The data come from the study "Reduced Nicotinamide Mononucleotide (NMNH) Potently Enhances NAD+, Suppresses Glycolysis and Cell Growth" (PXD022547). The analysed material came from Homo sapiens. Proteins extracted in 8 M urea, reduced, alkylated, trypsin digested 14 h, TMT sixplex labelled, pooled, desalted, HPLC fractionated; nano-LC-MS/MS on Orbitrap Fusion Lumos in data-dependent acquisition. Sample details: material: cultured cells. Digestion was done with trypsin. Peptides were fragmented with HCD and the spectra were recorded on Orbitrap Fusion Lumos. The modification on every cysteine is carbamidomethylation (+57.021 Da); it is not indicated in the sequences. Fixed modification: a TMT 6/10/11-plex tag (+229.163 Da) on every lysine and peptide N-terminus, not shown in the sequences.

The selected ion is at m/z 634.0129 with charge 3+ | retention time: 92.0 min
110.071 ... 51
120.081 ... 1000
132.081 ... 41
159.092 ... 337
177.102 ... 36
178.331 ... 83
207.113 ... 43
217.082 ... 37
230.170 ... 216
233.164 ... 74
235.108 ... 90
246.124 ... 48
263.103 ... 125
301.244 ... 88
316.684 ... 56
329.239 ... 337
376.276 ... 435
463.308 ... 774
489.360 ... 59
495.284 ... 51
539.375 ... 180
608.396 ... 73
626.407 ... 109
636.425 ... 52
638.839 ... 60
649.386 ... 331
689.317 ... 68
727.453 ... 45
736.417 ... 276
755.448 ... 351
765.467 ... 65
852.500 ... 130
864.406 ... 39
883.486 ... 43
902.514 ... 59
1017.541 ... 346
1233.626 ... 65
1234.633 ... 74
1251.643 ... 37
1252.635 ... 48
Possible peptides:
1) VPLSEFDFSWSK | near certain, 99%
Mods: only the fixed ones | Molecular formula: C85[13C]8H136N16[15N]2O24 | Bond coverage: 10 of 11 | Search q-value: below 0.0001 | Protein: ATP-dependent RNA helicase DDX18 (DDX18, Q9NVP1) | Protein positions: 546-557 | Precursor neutral mass: 1899.017 Da | Stretches of unproven order: P2-L3
Ion assignments: immonium F = 120.081 | immonium W = 159.092 | internal FS-CO = 207.113 | internal SE = 217.082 | whole tag = 230.170 | internal FS = 235.108 | internal FD = 263.103 | a1 = 301.244 | y3-NH3^2 = 316.684 | b1 = 329.239 | y1 = 376.276 | y2 = 463.308 | b3 = 539.375 | b4-H2O = 608.396 | b4 = 626.407 | y3 = 649.386 | internal PLSEFD = 689.317 | a5 = 727.453 | y4 = 736.417 | b5 = 755.448 | y5 = 883.486 | b6 = 902.514 | b7 = 1017.541 | b9-H2O = 1233.626 | b9-H2O+i = 1234.633 | b9 = 1251.643